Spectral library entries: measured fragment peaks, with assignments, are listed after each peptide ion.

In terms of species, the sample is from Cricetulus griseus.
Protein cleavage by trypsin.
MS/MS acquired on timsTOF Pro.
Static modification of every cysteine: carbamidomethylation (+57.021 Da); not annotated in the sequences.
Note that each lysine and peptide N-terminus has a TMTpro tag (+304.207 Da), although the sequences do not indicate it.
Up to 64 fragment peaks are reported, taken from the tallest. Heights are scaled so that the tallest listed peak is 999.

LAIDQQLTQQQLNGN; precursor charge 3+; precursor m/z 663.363
101.072	105	immonium Q
120.081	49	?
136.076	225	?
146.092	111	?
172.074	55	?
174.078	47	?
177.093	40	?
179.115	43	?
198.094	53	?
205.066	30	?
212.107	42	?
214.159	71	?
219.103	79	?
230.116	33	?
237.153	82	?
244.091	30	?
253.241	739	?
255.242	833	?
257.126	26	?
257.233	999	?
261.270	514	?
265.285	617	?
303.204	42	?
309.089	52	?
313.241	46	?
333.158	76	?
340.181	24	?
345.108	167	?
361.156	35	?
367.153	99	?
389.158	40	?
390.308	41	?
392.244	55	?
393.248	98	?
418.296	136	b1
421.216	48	?
477.222	27	?
479.188	33	?
486.236	47	?
489.334	517	b2
505.328	63	?
574.418	45	a3
594.368	29	?
602.418	373	b3
634.346	39	?
638.285	33	?
669.383	27	?
671.405	45	?
677.376	23	?
689.412	53	?
695.388	77	?
717.444	419	b4
732.436	32	?
734.478	38	?
760.445	131	?
817.507	30	a5
845.503	180	b5
859.516	87	?
955.521	49	?
973.563	119	b6
975.644	60	?
1059.649	28	?
1086.642	58	b7
1234.706	24	?
Confidence: very strong

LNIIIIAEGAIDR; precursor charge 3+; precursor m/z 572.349
125.105	91	?
141.069	120	?
155.082	203	?
157.132	141	?
159.084	100	?
175.119	220	y1
188.083	83	?
199.182	51	?
201.086	230	?
203.104	83	?
221.143	56	?
229.164	57	?
231.132	103	?
239.155	118	?
247.220	101	?
251.250	437	?
253.241	671	?
257.257	501	?
258.106	63	internal AEG
259.259	835	?
263.100	41	?
263.276	694	?
265.282	824	?
287.198	115	?
315.168	297	?
335.220	54	?
337.116	88	?
339.128	66	?
345.183	135	?
369.233	50	?
371.186	81	?
373.136	96	?
390.307	62	a1
396.241	46	?
404.248	73	?
418.297	169	b1
455.145	84	?
504.347	118	a2
531.288	133	y5
532.340	999	b2
546.327	50	?
560.380	36	?
590.388	66	?
592.357	38	y11²⁺
617.427	366	a3
618.442	66	?
644.421	55	?
645.423	958	b3
660.328	142	y6
662.326	41	?
684.399	38	?
685.454	41	?
694.450	41	?
696.335	68	?
705.358	47	?
720.421	40	?
730.517	77	a4
731.366	326	y7
733.394	77	?
758.504	296	b4
844.446	207	y8
871.601	130	b5
957.535	160	y9
1160.532	58	?
Confidence: very strong